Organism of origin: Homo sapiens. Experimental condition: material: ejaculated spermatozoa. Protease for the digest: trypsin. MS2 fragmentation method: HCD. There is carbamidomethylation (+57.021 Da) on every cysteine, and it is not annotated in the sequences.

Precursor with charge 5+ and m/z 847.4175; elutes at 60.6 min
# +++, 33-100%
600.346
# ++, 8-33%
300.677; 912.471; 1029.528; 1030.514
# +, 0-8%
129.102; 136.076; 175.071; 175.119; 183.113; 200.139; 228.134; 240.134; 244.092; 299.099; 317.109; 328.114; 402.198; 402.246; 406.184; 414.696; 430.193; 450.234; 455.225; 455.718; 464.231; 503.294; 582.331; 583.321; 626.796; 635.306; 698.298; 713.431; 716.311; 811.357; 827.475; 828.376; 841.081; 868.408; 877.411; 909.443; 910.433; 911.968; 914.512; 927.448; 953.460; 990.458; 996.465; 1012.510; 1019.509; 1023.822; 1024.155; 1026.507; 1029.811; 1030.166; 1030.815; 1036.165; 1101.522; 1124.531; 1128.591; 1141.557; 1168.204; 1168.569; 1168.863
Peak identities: 136.076 (immonium Y); 175.071 (internal SS); 175.119 (y1); 200.139 (a2); 228.134 (b2); 244.092 (internal NE); 299.099 (internal N(deam)SN-H2O); 300.677 (y5++); 317.109 (internal N(deam)SN); 402.246 (y3); 406.184 (b7-NH3++); 414.696 (b7++); 430.193 (internal N(deam)SNI); 455.225 (b8-H2O++); 455.718 (b8-NH3++); 464.231 (b8++); 503.294 (y4); 582.331 (y5-H2O); 583.321 (y5-NH3); 600.346 (y5); 626.796 (b11-NH3++); 635.306 (b11++); 713.431 (y6); 811.357 (b7-NH3); 827.475 (y7); 909.443 (b8-H2O); 910.433 (b8-NH3); 914.512 (y8); 927.448 (b8); 1012.510 (y9-NH3); 1029.528 (y9)
Peptide candidates:
1) QVKDNENVVNEYSSELEKHQLYIDETVN(deam)SNIPTNLR | 0.85
PTMs: deamidation on N28
Precursor error: +0.0 ppm
Matched intensity: 69%
Species: Homo sapiens
Observed mass: 4232.051 Da
Residues the ladder does not order: Q1-V2, K3-N7, V9-E11, Y12-V27, N34-L35